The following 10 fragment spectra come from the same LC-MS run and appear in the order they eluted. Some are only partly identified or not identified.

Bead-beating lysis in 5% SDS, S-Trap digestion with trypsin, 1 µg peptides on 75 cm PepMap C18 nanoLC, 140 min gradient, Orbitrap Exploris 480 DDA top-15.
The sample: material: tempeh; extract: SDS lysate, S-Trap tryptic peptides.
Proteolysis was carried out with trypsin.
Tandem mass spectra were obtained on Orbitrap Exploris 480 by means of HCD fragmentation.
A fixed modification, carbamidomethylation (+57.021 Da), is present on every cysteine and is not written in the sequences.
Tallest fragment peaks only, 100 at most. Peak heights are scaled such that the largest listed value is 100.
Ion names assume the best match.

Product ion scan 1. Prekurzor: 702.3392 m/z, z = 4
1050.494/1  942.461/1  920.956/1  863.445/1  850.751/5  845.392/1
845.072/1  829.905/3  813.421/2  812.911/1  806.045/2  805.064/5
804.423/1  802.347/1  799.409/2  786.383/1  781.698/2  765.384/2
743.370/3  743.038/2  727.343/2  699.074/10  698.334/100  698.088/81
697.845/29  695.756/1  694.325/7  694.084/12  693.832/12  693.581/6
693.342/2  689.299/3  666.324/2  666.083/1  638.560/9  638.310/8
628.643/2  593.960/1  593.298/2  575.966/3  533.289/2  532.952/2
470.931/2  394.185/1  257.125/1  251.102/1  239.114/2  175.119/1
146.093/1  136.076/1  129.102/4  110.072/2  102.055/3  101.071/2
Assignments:
mz,ion
101.071,a1
102.055,imm. E
110.072,imm. H
175.119,y1
239.114,b2-H2O
257.125,b2
394.185,b3
470.931,y11+++
532.952,y13+++
533.289,y13+++ isotope
575.966,y14+++
638.310,y21++++
638.560,y21++++ isotope
697.845,p-H2O++++
698.088,p-NH3++++
698.334,p-NH3++++ isotope
743.038,y18+++
743.370,y18+++ isotope
802.347,b14-H2O++
805.064,y20+++
850.751,y21+++
863.445,y14++
920.956,y15++
Candidate peptides:
* QQHGEKEEDEGEQPRPFPFP[Oxidation]RPR (very low)
* QQHGEKEEDEGEQPRPFP[Oxidation]FPRPR (very low)
* QQHGEKEEDEGEQPRPFPFPRP[Oxidation]R (very low)
* QQHGEKEEDEGEQP[Oxidation]RPFPFPRPR (very low)

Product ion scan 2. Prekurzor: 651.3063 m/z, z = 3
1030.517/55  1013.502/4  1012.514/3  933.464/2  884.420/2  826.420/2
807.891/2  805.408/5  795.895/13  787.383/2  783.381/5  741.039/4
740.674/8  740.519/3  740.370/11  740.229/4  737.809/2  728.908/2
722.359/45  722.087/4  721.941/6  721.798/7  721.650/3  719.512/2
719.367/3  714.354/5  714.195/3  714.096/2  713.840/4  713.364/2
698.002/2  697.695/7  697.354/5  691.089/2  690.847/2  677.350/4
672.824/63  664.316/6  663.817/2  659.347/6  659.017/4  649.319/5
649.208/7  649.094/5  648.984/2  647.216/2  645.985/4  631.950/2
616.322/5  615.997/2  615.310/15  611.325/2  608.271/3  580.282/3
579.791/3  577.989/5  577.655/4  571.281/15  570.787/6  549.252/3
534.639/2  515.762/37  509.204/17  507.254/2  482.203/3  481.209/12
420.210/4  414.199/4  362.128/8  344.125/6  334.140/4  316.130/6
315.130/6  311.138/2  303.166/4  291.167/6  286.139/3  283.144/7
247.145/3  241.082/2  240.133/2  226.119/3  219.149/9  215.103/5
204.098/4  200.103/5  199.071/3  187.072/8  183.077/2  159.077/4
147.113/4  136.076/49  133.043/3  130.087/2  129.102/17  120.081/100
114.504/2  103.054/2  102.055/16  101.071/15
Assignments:
mz,ion
101.071,imm. Q
102.055,a1
120.081,imm. F
129.102,y1-H2O
130.087,y1-NH3
136.076,imm. Y
147.113,y1
159.077,internal DA-CO
187.072,internal DA
199.071,b2
200.103,internal AQ
215.103,internal VD
219.149,internal FV-CO
226.119,internal QP
247.145,internal FV
283.144,internal YF-CO
286.139,internal VDA
291.167,y3
311.138,internal YF
315.130,internal DAQ
334.140,a3
344.125,b3-H2O
414.199,internal VDAQ
420.210,y4
481.209,a4
507.254,y9-NH3++
509.204,b4
515.762,y9++
549.252,y5
570.787,y10-H2O++
571.281,y10-NH3++
579.791,y10++
580.282,a5
608.271,b5
615.310,y11++
663.817,y12-H2O++
664.316,y12-NH3++
672.824,y12++
677.350,y6
713.840,y13-NH3++
722.359,y13++
795.895,y14++
805.408,y7
933.464,y8
1012.514,y9-H2O
1030.517,y9
Candidate peptides:
* ES[Dehydrated]YFVDAQPQQKEEGSK (low)
* E[Dehydrated]SYFVDAQPQQKEEGSK (very low)

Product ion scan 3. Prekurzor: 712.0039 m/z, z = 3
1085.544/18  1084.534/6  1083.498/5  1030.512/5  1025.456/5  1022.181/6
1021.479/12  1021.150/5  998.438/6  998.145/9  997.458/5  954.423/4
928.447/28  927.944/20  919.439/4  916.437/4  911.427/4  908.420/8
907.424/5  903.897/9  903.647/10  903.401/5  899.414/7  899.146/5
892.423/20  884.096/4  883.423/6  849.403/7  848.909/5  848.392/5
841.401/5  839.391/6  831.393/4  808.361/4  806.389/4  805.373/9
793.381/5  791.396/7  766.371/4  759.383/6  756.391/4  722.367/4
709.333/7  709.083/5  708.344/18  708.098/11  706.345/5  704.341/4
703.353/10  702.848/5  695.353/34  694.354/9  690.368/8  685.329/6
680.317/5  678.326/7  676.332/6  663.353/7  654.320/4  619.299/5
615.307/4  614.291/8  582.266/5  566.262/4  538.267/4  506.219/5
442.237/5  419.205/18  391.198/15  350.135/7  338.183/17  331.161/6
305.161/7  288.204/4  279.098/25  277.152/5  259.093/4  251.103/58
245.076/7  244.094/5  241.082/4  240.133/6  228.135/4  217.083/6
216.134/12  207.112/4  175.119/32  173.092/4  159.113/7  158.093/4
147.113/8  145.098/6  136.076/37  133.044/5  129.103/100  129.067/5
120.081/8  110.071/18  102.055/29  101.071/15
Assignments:
mz,ion
101.071,imm. Q
129.103,y1-H2O
136.076,imm. Y
147.113,y1
244.094,internal DGA
251.103,a2
279.098,b2
350.135,b3
676.332,y7
791.396,y15++
808.361,b15++
839.391,y8
848.909,y16++
849.403,y16++ isotope
883.423,y17-H2O++
892.423,y17++
919.439,y18-NH3++
927.944,y18++
928.447,y18++ isotope
954.423,y9
Candidate peptides:
* DYASDAAQKTKDYASDGAQK selected as M+1 (high)

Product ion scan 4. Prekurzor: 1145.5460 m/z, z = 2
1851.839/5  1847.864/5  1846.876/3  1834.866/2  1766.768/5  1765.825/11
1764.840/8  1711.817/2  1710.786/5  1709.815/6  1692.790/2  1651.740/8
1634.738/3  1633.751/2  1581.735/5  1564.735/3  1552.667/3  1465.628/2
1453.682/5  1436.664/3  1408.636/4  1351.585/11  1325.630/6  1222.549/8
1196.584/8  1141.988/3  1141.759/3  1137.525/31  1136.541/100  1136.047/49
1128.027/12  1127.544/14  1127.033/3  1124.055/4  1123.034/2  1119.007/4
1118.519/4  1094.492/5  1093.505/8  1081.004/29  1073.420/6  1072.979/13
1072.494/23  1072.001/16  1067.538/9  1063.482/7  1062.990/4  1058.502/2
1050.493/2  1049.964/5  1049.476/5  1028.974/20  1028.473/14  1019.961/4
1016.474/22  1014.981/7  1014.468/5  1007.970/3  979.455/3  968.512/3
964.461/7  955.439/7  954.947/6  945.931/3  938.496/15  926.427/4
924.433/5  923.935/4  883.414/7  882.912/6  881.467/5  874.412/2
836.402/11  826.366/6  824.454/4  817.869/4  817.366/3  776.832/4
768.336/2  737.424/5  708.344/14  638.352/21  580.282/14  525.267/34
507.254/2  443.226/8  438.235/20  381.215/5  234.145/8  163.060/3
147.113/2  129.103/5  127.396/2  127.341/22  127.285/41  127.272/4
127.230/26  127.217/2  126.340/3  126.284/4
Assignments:
mz,ion
129.103,y1-H2O
147.113,y1
234.145,y2
381.215,y3
438.235,y4
443.226,b4
507.254,y5-H2O
525.267,y5
580.282,b5
638.352,y6
708.344,b6
737.424,y7
776.832,b14++
817.366,b15-H2O++
817.869,b15-H2O++ isotope
824.454,y8
826.366,b15++
836.402,b7
881.467,y9
882.912,b16++
883.414,b16++ isotope
923.935,y17++
924.433,y17++ isotope
926.427,b17++
938.496,y10
945.931,b18-H2O++
954.947,b18++
964.461,b8
979.455,y18-NH3++
1007.970,y19-NH3++
1016.474,y19++
1019.961,b19-NH3++
1028.473,b19++
1028.974,b19++ isotope
1062.990,b20-H2O++
1063.482,b20-NH3++
1067.538,y11
1072.001,b20++
1072.494,y20-NH3++
1081.004,y20++
1093.505,b9
1136.047,p-H2O++
1136.541,p-NH3++
1196.584,y12
1222.549,b10
1325.630,y13
1351.585,b11
1436.664,y14-NH3
1453.682,y14
1465.628,b13
1552.667,b14
1564.735,y15-NH3
1581.735,y15
1651.740,b15
1692.790,y16-NH3
1709.815,y16
1764.840,b16
1846.876,y17
1847.864,y17 isotope
1851.839,b17
Candidate peptides:
* KQ[Deamidated]GQHQQQEEEGGSVLSGFSK selected as M+1 (high)

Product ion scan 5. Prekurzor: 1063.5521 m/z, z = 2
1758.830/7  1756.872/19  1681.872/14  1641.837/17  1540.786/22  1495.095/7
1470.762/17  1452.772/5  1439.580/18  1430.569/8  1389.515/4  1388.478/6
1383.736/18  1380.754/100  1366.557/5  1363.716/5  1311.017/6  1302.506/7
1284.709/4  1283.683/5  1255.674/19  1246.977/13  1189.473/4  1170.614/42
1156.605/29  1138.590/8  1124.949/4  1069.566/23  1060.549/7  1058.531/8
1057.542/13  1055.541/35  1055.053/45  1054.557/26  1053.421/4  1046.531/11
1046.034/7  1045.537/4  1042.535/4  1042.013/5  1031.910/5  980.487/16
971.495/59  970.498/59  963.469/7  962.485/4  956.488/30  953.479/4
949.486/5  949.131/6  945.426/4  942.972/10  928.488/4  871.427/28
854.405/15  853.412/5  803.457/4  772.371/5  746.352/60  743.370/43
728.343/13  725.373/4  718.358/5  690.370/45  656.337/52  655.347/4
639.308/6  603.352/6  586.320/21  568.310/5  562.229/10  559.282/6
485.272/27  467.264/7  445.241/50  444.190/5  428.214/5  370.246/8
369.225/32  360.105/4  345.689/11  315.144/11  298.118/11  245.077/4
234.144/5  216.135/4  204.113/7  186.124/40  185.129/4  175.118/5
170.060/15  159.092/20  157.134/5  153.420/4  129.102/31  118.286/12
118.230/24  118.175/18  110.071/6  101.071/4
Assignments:
mz,ion
101.071,imm. Q
129.102,y1-H2O
157.134,a2
185.129,b2
186.124,internal GK
216.135,y2-H2O
234.144,y2
370.246,b4
428.214,y4-NH3
445.241,y4
467.264,b5-H2O
485.272,b5
559.282,y5
568.310,b6-H2O
586.320,b6
639.308,y6-NH3
656.337,y6
718.358,a7
728.343,b7-H2O
743.370,y7
746.352,b7
853.412,y8-H2O
854.405,y8-NH3
871.427,y8
928.488,a9
942.972,y17++
953.479,y9-NH3
956.488,b9
962.485,y18-H2O++
970.498,y9
971.495,y18++
1054.557,p-H2O++
1055.053,p-H2O++ isotope
1057.542,b10
1069.566,y10
1138.590,b11-H2O
1156.605,b11
1170.614,y11
1255.674,b12
1283.683,y12
1363.716,y13-NH3
1380.754,y13
1383.736,b13
1452.772,b14-H2O
1470.762,b14
1540.786,y14
1641.837,y15
1681.872,b16
1756.872,y16
Candidate peptides:
* ALGKDTCPITVVQSPNPNSK (very high)

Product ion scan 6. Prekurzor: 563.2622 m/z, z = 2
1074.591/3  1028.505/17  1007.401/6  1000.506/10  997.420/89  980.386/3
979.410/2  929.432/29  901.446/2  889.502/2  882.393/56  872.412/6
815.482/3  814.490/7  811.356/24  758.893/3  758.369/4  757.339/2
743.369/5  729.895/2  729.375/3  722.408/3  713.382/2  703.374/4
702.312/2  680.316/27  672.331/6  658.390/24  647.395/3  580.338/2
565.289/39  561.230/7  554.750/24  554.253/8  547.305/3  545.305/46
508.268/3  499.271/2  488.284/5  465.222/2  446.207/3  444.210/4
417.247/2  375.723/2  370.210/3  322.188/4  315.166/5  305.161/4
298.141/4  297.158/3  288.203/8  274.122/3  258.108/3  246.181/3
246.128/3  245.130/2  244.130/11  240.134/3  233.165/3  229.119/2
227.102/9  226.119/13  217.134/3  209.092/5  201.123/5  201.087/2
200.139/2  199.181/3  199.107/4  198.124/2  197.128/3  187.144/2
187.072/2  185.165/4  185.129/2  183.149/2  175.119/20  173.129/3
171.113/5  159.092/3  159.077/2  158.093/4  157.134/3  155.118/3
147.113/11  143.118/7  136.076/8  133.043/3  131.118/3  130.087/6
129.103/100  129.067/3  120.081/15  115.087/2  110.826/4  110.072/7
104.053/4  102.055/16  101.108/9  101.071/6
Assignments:
mz,ion
101.108,a1
104.053,imm. M
120.081,imm. F
158.093,y1-NH3
159.077,internal DA-CO
159.092,imm. W
175.119,y1
187.072,internal DA
226.119,b2-H2O
227.102,b2-NH3
244.130,b2
297.158,b3-H2O
298.141,b3-NH3
305.161,y2-NH3
315.166,b3
322.188,y2
446.207,b4
508.268,y3
554.253,p-H2O++
554.750,p-NH3++
561.230,b5
565.289,y4
680.316,y5
811.356,y6
882.393,y7
979.410,y8-H2O
980.386,y8-NH3
997.420,y8
Candidate peptides:
* KDAMDGWFR (very high)

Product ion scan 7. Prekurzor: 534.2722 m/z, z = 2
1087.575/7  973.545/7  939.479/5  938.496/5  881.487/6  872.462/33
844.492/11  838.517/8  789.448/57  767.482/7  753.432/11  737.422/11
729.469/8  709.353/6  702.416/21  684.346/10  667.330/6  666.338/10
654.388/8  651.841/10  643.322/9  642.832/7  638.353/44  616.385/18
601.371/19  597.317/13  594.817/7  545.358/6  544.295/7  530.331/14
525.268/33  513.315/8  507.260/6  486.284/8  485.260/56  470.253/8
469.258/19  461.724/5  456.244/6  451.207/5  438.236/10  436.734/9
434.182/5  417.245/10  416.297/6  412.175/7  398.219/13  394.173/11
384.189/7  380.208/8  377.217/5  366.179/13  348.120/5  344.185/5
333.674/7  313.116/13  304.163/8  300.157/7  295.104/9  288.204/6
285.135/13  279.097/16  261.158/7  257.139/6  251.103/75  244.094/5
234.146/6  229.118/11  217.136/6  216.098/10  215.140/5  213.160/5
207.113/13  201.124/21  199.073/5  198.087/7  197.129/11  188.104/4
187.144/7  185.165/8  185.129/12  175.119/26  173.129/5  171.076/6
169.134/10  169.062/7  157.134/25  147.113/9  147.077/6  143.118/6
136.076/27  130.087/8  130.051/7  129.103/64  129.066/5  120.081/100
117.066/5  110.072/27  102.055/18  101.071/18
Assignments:
mz,ion
102.055,a1
120.081,imm. F
129.103,y1-H2O
130.087,y1-NH3
147.113,y1
169.062,b2-H2O
216.098,a3
234.146,y2
244.094,b3
313.116,b4-H2O
438.236,y4
507.260,y5-H2O
525.268,y5
638.353,y6
737.422,y7
938.496,y10
Candidate peptides:
* EGGSVLSGFSK (very high)

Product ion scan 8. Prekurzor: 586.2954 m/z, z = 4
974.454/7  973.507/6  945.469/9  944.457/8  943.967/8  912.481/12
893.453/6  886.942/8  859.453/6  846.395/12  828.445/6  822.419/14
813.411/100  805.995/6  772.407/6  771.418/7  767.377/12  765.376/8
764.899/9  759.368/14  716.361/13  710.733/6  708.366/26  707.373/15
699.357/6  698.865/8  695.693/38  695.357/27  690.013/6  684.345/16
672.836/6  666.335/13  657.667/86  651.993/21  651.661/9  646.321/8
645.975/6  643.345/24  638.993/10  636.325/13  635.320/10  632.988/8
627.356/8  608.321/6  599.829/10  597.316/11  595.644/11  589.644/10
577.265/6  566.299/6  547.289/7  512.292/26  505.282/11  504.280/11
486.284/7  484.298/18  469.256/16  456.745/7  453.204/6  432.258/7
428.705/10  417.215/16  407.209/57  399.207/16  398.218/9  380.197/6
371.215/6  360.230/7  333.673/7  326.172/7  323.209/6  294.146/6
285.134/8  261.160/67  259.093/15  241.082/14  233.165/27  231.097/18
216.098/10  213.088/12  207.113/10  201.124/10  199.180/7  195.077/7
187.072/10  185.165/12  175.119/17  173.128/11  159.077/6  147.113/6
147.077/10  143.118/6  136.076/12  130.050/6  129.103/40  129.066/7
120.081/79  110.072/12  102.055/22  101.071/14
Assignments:
mz,ion
101.071,imm. Q
102.055,a1
120.081,imm. F
136.076,imm. Y
175.119,y1
231.097,a2
241.082,b2-H2O
259.093,b2
371.215,y8+++
595.644,y14+++
599.829,y9++
627.356,y4
643.345,y10++
657.667,y16+++
695.357,y17+++
695.693,y17+++ isotope
698.865,y11-NH3++
707.373,y11++
771.418,y12++
828.445,y13++
Candidate peptides:
* EEIGEENKQSSLEEIFK[Methyl]YR (moderate)
* EEIGEENKQSSLE[Methyl]EIFKYR (very low)
* EEIGEENKQSSLEE[Methyl]IFKYR (very low)

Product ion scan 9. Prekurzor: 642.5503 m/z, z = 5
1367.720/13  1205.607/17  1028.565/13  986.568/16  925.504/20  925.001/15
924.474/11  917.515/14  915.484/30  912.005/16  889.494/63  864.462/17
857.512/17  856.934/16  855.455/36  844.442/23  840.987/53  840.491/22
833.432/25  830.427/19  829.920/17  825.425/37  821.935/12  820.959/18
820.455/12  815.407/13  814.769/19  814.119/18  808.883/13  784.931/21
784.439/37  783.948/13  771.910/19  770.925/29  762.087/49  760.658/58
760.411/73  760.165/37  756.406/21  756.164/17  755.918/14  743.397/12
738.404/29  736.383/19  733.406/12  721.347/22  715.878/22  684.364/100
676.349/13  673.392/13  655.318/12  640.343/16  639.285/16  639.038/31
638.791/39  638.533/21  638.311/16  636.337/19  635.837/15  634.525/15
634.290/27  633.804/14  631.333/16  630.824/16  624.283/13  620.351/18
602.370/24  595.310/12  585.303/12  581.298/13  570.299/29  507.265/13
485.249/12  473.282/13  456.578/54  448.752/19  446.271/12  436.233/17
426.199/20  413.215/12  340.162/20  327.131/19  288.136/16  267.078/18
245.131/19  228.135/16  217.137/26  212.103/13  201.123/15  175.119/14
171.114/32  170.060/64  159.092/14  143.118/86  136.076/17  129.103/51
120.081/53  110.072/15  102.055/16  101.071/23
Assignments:
mz,ion
101.071,imm. Q
110.072,imm. H
120.081,imm. F
143.118,a2
171.114,b2
175.119,y1
228.135,internal GVA
340.162,internal PNQ
413.215,b8++
456.578,y12+++
473.282,y4
570.299,y10-NH3++
620.351,y5
635.837,y11++
636.337,y11++ isotope
640.343,b6
655.318,internal PRN[Deamidated]TQG
684.364,y12++
715.878,b15++
738.404,y21+++
762.087,y22+++
814.119,y24+++
820.959,b17++
825.425,b8
844.442,y7
855.455,b18-H2O++
864.462,b18++
889.494,y16++
912.005,b19-H2O++
915.484,y8
925.001,y17++
925.504,y17++ isotope
1028.565,y9
1367.720,y12
Candidate peptides:
* GLPRN[Deamidated]TQGVAGLGHAPISLPNQLASHFGLQR selected as M+1 (high)

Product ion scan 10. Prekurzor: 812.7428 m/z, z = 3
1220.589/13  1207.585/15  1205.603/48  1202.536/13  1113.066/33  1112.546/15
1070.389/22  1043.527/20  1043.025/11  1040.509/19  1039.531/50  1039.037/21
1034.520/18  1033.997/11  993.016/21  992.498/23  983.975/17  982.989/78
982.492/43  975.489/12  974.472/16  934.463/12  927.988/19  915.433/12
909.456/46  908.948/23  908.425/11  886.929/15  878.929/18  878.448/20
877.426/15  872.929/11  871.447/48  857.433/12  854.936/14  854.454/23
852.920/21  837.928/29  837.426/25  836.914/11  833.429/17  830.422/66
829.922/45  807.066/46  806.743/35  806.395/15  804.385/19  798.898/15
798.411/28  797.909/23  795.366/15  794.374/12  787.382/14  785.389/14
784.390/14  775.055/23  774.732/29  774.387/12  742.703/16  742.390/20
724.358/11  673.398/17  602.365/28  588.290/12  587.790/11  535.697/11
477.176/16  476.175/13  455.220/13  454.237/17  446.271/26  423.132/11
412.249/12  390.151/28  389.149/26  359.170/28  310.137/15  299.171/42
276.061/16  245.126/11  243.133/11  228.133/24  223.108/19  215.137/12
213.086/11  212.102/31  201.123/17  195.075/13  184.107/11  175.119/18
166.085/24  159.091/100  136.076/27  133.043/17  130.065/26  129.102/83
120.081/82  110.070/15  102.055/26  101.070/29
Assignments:
mz,ion
101.070,imm. Q
102.055,imm. E
120.081,imm. F
136.076,imm. Y
175.119,y1
184.107,a2
195.075,b2-NH3
212.102,b2
359.170,b3
774.732,y19+++
806.743,p-H2O+++
807.066,p-NH3+++
837.426,y13++
837.928,y13++ isotope
877.426,b8
909.456,y15++
974.472,y16-NH3++
982.989,y16++
1039.531,y17++
1113.066,y18++
Candidate peptides:
* NPFLFGSNRFETLFKN[Deamidated]QYGR (very low)
* NPFLFGSN[Deamidated]RFETLFKNQYGR (very low)